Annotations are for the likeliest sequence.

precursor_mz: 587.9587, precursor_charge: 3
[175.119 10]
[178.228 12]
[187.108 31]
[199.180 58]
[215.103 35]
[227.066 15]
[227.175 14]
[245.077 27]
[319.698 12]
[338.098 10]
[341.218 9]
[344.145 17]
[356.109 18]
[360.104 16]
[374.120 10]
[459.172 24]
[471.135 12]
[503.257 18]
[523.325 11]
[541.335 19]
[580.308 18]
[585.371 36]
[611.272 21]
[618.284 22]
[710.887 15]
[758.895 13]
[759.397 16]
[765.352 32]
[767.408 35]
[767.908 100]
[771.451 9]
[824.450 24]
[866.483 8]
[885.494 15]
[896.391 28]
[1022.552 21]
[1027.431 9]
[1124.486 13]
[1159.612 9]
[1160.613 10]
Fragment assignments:
m/z 175.12: y1
m/z 503.26: y4
m/z 618.28: y5
m/z 765.35: y6
m/z 896.39: y7
m/z 1027.43: y8
m/z 1124.49: y9
m/z 611.27: y10++
m/z 541.34: b5
m/z 866.48: b8
m/z 523.33: b5-H2O
Proposed peptide: QLSVIPPMMFDAEQR
Estimated confidence: firm
Other possibilities: none close
Mods: none
Theoretical neutral mass: 1760.8590 Da
Precursor mass error: -2.7 ppm
Intensity explained: 23%
Bond coverage: 8 of 14
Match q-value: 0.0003

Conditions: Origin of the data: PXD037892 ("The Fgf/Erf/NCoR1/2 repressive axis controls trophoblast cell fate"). The sample analysed here came from Mus musculus. The sample: strain: TSGFP trophoblast stem cell line; material: trophoblast stem cells; genotype: Tbl1x-3xFlag overexpression; treatment: PD0325901; dose: 3 µM; extract: anti-FLAG co-immunoprecipitation of nuclear extract, on-bead digest; method: Orbitrap Fusion Lumos. Protein cleavage by trypsin. Method used for fragmentation: HCD.